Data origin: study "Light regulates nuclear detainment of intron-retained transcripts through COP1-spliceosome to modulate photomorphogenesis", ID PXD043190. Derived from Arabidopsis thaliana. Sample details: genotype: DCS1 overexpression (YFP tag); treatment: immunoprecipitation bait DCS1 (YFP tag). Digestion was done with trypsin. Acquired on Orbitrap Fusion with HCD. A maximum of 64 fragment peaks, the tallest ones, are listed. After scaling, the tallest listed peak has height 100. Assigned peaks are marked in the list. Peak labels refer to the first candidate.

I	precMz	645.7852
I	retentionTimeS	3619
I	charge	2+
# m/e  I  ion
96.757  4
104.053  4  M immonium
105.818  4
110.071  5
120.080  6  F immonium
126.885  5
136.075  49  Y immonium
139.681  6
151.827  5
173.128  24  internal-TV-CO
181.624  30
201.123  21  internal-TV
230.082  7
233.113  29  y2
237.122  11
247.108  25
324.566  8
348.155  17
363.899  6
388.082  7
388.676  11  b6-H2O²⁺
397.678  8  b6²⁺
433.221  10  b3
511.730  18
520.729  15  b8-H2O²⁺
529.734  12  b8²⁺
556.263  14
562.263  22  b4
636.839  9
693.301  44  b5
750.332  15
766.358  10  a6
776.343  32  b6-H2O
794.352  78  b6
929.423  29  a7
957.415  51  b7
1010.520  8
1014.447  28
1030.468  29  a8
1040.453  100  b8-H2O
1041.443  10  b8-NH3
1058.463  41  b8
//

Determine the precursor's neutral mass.
It comes to 1289.556 Da, via (m/z − 1.00728) × 2.

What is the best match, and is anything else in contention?
RFEEMTYTVD
Chance of being right: 99%

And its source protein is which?
Eukaryotic translation initiation factor 3 subunit C (TIF3C1, O49160), residues 59 to 68; it is shared, with other genes numbering 3.